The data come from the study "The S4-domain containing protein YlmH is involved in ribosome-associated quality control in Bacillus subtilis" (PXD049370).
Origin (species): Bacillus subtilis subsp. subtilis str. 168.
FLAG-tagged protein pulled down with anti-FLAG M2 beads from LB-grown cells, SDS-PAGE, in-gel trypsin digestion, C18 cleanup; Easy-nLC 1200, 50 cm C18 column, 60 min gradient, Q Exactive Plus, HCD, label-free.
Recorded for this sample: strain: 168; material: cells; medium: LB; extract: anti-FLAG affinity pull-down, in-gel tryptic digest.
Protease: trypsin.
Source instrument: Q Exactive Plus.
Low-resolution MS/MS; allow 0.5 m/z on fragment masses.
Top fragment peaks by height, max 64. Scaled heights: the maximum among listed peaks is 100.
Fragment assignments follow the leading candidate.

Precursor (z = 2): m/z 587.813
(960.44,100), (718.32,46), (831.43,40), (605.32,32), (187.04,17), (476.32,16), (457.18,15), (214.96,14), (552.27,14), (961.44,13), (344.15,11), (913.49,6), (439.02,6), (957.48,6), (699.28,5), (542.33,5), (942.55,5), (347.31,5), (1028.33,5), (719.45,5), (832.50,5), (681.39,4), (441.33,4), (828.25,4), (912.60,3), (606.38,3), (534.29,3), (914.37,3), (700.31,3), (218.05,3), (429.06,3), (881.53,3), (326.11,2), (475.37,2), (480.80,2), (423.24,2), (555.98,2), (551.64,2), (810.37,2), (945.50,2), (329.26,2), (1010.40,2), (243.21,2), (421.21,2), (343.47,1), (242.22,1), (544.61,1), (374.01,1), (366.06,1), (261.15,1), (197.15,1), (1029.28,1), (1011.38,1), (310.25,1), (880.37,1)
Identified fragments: 218.05: y_2, 347.31: y_3, 476.32: y_4, 605.32: y_5, 718.32: y_6, 831.43: y_7, 960.44: y_8, 480.80: y_8++, 214.96: b_2, 344.15: b_3, 457.18: b_4, 699.28: b_6, 828.25: b_7, 957.48: b_8, 1028.33: b_9, 942.55: y_8-H2O, 326.11: b_3-H2O, 552.27: b_5-H2O, 681.39: b_6-H2O, 810.37: b_7-H2O, 187.04: a_2, 542.33: a_5, 606.38: y_5 iso1, 719.45: y_6 iso1, 832.50: y_7 iso1, 961.44: y_8 iso1, 1029.28: b_9 iso1
Best hit: TLEILEEEAK (very high)
Elemental formula: C51H87N11O20
Share of listed intensity explained: 86%
Cleavages seen: 8 of 9
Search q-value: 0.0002
Protein: Putative DNA recombinase (cisA, P17867)
Order taken from the database: T1-L2